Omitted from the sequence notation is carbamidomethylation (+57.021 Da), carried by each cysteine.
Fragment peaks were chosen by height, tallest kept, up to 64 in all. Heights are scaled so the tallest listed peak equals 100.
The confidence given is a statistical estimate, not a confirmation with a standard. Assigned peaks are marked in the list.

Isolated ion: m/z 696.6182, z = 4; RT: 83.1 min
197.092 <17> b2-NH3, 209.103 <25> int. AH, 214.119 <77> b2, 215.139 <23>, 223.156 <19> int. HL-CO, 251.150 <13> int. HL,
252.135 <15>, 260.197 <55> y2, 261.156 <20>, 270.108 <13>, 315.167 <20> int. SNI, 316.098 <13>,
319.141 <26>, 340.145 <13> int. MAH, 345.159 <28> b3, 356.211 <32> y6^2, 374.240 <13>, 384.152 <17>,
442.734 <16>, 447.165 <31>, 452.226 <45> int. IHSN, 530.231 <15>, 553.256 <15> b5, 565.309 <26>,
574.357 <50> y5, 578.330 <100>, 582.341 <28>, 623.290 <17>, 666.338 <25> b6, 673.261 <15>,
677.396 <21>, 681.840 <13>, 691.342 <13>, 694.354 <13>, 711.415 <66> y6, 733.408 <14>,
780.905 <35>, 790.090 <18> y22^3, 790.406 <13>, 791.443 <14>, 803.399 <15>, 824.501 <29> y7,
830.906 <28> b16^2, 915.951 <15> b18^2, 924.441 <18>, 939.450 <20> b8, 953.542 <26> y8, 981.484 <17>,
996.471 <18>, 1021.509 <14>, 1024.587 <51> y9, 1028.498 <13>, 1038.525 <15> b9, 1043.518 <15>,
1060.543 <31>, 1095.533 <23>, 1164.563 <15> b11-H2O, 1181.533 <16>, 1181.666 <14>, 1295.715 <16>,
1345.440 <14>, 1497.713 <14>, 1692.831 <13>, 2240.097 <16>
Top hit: VNMAHLCIVGSHAVNGVAEIHSNIIK
Est. probability: 99%
Mods: only the fixed ones
Chemical formula: C120H199N37O35S2
Theoretical neutral mass: 2782.4371 Da
Matched intensity: 48%
Backbone bonds with an ion: 14 of 25
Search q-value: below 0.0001
Organism: Dicentrarchus labrax

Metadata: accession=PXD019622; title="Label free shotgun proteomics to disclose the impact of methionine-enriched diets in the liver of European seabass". The sample analysed here came from Dicentrarchus labrax. Recorded for this sample: material: liver; time: 85 days of feeding. Protein digestion was performed with trypsin. Mass spectrometer used: Q Exactive.